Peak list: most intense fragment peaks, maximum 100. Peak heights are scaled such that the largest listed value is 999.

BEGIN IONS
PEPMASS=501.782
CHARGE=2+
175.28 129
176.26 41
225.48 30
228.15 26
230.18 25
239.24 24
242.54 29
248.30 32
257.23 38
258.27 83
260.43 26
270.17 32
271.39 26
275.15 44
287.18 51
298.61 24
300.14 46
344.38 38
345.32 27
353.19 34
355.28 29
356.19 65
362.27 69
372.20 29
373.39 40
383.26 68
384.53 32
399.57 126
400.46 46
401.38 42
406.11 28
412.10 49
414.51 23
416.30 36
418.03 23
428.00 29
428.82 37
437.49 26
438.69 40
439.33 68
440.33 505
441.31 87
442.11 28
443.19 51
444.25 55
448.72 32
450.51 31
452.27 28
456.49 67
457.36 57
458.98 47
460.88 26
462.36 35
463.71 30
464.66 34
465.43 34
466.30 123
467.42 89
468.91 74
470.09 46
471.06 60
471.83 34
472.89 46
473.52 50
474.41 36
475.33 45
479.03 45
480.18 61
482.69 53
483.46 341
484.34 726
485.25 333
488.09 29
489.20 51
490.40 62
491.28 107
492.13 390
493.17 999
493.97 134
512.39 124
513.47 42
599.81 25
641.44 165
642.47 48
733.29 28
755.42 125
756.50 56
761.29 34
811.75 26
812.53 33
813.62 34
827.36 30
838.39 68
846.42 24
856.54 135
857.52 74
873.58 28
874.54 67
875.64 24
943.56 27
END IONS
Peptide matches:
1. RLLEENTK, probability 0.99
Elemental formula: C42H75N13O15; Theoretical neutral mass: 1001.5506 Da; Share of listed intensity explained: 35%; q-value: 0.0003
Peaks accounted for: y2-H2O at 230.18; y2 at 248.30; b2 at 270.17; y3 at 362.27; b3 at 383.26; a4 at 484.34; y4 at 491.28; precursor-H2O++ at 493.17; b4 at 512.39; b4 iso1 at 513.47; b5 at 641.44; b5 iso1 at 642.47; b6 at 755.42; b6 iso1 at 756.50; b7 at 856.54; b7 iso1 at 857.52

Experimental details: The study's record names Bathymodiolus thermophilus and Bathymodiolus azoricus. enzyme=trypsin. Fragment m/z values are accurate only to about 0.5.